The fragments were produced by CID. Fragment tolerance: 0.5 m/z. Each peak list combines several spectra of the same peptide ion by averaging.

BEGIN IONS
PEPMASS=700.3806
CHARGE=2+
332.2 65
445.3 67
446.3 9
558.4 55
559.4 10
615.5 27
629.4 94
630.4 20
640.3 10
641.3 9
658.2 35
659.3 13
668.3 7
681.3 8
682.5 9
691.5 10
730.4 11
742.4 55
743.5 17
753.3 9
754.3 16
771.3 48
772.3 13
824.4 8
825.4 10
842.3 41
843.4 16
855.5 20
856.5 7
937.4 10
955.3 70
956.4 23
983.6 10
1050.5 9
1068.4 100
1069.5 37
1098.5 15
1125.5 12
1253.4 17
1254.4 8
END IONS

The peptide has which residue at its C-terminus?
Lysine (K).

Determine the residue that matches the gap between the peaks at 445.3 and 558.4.
The gap equals 113.1 and corresponds to leucine or isoleucine (L/I), which has a residue mass of 113.1.

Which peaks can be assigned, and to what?
332.2: y(3); 445.3: y(4); 446.3: y(4) iso1; 558.4: y(5); 559.4: y(5) iso1; 615.5: y(6); 691.5: precursor-H2O^2; 824.4: b(10)-H2O; 825.4: b(10)-NH3; 842.3: b(10); 843.4: b(10) iso1; 937.4: b(11)-H2O; 955.3: b(11); 956.4: b(11) iso1; 1050.5: b(12)-H2O; 1068.4: b(12); 1069.5: b(12) iso1; 1125.5: b(13); 1253.4: b(14); 1254.4: b(14) iso1

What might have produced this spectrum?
{"GEKGATGSPGLLGQK": "confident"}

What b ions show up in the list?
b10, b11, b12, b13 and b14.

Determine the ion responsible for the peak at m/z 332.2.
Ion: y(3). m/z: 332.2. Corresponds to the last 3 residues (GQK), charge 1+.